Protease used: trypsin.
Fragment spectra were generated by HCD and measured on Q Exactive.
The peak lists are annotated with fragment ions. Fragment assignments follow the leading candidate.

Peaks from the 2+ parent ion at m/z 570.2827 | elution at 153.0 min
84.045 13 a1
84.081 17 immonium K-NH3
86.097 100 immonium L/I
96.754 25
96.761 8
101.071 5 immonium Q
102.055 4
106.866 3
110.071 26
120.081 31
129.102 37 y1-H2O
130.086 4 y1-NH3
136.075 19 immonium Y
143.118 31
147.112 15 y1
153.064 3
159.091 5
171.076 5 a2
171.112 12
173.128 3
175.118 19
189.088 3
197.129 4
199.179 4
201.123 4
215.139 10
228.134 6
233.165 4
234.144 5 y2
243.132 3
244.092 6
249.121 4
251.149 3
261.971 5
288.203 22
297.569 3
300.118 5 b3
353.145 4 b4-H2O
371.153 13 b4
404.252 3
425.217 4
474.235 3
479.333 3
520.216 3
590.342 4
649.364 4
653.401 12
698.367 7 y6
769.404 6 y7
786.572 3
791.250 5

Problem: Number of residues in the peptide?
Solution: A total of 11 residues.

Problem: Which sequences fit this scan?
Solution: (-17.03)-QSTAASYLTSK
Conf.: 98%
Alternative assignments: nothing close

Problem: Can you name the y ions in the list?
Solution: y1, y2, y6 and y7.

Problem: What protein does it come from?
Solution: Glucose-methanol-choline oxidoreductase N-terminal domain-containing protein (TRIADDRAFT_53208, B3RNL5, Trichoplax adhaerens), residues 195 to 205.